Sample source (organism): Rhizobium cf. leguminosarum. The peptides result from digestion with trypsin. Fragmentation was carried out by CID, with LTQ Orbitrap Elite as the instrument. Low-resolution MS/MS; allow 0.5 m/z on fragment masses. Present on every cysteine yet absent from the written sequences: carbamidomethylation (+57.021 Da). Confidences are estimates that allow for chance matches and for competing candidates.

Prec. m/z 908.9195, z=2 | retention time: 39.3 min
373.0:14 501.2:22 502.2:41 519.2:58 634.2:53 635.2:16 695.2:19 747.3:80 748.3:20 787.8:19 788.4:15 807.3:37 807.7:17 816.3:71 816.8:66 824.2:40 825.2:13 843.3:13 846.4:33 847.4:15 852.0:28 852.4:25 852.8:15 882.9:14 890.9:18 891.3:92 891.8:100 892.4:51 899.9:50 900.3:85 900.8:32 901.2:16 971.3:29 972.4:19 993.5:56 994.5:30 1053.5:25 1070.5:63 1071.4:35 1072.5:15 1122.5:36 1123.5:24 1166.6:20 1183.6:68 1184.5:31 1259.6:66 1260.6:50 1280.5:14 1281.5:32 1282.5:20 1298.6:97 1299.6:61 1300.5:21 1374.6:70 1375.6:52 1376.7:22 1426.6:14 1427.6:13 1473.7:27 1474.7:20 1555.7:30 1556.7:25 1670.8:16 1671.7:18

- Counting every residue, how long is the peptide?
  Residue count: 16.

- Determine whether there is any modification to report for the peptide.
  No modification to report.

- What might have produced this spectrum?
  NAGTVDHEFVLDQEDK
Certainty: very high

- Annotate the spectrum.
  m/z 501.2: y4-H2O
m/z 519.2: y4
m/z 634.2: y5
m/z 635.2: y5 isotope
m/z 695.2: b7
m/z 747.3: y6
m/z 748.3: y6 isotope
m/z 787.8: y13 2+
m/z 807.3: b8-NH3 or y14-H2O 2+
m/z 816.3: y14 2+
m/z 824.2: b8
m/z 825.2: b8 isotope
m/z 846.4: y7
m/z 847.4: y7 isotope
m/z 852.0: y15 2+
m/z 900.3: precursor-H2O 2+
m/z 971.3: b9
m/z 972.4: b9 isotope
m/z 993.5: y8
m/z 994.5: y8 isotope
m/z 1053.5: b10-NH3
m/z 1070.5: b10
m/z 1071.4: b10 isotope
m/z 1122.5: y9
m/z 1123.5: y9 isotope
m/z 1166.6: b11-NH3
m/z 1183.6: b11
m/z 1184.5: b11 isotope
m/z 1259.6: y10
m/z 1260.6: y10 isotope
m/z 1280.5: b12-H2O
m/z 1281.5: b12-NH3
m/z 1282.5: b12-NH3 isotope
m/z 1298.6: b12
m/z 1299.6: b12 isotope
m/z 1374.6: y11
m/z 1375.6: y11 isotope
m/z 1426.6: b13
m/z 1427.6: b13 isotope
m/z 1473.7: y12
m/z 1474.7: y12 isotope
m/z 1555.7: b14
m/z 1670.8: b15
m/z 1671.7: b15 isotope

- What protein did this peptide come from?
  Copper oxidase (A4A59_36425, A0A154IQB7, Rhizobium leguminosarum), residues 79 to 94; number of other genes with the same peptide: 11.

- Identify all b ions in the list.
  b7, b8, b9, b10, b11, b12, b13, b14 and b15.